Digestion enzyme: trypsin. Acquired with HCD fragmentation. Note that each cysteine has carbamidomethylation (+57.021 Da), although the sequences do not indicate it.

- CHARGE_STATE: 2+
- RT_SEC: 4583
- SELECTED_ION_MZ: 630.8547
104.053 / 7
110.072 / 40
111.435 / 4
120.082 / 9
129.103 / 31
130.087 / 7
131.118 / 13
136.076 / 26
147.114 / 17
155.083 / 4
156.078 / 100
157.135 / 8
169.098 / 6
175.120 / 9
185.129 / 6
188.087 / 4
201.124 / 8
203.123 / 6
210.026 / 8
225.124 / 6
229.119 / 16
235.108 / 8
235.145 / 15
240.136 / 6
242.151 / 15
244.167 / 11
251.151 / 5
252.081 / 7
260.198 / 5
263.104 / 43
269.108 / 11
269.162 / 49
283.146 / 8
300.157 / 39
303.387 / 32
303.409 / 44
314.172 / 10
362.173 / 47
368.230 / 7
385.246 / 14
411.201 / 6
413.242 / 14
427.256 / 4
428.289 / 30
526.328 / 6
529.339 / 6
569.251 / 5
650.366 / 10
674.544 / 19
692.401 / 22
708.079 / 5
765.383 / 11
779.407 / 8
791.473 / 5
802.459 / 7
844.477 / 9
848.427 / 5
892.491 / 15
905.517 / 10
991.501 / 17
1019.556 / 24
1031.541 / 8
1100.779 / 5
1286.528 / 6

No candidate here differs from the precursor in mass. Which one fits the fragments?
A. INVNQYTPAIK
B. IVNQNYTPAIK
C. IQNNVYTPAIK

Option: C; peptide: IQNNVYTPAIK. The number of matched b and y ions is 5 for A, 5 for B and 9 for C.

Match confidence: 99%
Peak labels:
  147.114 y1
  260.198 y2
  428.289 y4
  529.339 y5
  692.401 y6
  791.473 y7
  905.517 y8
  1019.556 y9
  242.151 b2
  129.103 y1-H2O
  130.087 y1-NH3
  225.124 b2-NH3
  136.076 Y immonium